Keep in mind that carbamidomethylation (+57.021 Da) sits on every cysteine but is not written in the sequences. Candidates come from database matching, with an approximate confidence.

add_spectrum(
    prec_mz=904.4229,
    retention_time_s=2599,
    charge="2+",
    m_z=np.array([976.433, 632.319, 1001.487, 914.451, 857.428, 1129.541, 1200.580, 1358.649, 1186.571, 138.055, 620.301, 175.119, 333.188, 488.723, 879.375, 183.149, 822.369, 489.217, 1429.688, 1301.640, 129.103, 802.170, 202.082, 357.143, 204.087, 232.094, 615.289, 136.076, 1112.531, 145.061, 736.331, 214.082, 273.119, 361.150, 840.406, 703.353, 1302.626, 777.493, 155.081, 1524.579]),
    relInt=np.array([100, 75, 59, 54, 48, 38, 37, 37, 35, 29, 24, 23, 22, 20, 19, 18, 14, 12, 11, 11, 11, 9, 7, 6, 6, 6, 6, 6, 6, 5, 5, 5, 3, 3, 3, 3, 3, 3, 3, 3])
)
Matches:
1) SGSFAGTAQSGPGAPMATGR (prob. 0.99)
Modified residues: none
Monoisotopic mass: 1806.8319 Da
Error: -0.4 ppm
Matched intensity: 56%
Cleavages seen: 13 of 19
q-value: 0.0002
Residues whose order the peaks leave open: S1-G2, G6-T7, P12-G13, P15-A17, T18-G19
Peaks accounted for: 175.119 (y1 +R); 333.188 (y3 +TG); 632.319 (y6 +PMA); 703.353 (y7 +A); 857.428 (y9 +PG); 914.451 (y10 +G); 1001.487 (y11 +S); 1129.541 (y12 +Q); 1200.580 (y13 +A); 1358.649 (y15 +GT); 1429.688 (y16 +A); 145.061 (b2 +SG); 232.094 (b3 +S); 615.289 (y6-NH3); 840.406 (y9-NH3); 214.082 (b3-H2O); 361.150 (b4-H2O); 155.081 (internal-GP)
Another precursor seems to contribute: SNATSEDHDYSTSGAPLPGSDSAEASR [z=3] - 202.082 (b2); 273.119 (b3); 620.301 (y6); 879.375 (y9); 976.433 (y10); 1186.571 (y12)

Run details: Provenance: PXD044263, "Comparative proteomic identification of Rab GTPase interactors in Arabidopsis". Species sampled: Arabidopsis thaliana. Sample conditions: strain: Col-0; material: roots; treatment: naphthyl acetic acid; dose: 5 µM; time: 3 days after treatment (17 days growth); medium: 0.3x Murashige and Skoog, 1% sucrose, liquid; extract: anti-GFP co-immunoprecipitation of crosslinked microsomes. Proteins were subjected to digestion with trypsin. The instrument was Q Exactive.